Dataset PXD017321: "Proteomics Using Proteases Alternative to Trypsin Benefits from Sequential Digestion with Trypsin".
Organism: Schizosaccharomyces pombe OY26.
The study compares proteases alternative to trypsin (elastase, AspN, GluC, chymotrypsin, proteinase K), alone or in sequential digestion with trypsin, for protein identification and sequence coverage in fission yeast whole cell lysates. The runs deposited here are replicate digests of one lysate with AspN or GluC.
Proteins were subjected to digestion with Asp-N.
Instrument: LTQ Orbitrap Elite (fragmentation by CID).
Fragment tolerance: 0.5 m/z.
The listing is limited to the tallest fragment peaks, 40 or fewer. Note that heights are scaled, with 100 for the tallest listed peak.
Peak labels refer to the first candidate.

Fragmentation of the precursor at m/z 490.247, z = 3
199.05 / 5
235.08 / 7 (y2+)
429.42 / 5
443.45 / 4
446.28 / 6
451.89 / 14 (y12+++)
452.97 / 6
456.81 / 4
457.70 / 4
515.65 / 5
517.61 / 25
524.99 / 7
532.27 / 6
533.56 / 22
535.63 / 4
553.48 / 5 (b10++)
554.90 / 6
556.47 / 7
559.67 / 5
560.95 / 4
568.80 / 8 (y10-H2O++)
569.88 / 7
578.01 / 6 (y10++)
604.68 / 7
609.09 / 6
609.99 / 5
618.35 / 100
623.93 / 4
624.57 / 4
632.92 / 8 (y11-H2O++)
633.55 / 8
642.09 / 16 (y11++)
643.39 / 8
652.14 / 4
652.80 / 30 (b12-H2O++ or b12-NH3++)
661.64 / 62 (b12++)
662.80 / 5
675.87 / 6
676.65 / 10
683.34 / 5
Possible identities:
1. DAQKLLELHGESQ(deam) (low)
2. DAQ(deam)KLLELHGESQ (very low)
The fragments leave the site open.
Observed mass: 1467.719 Da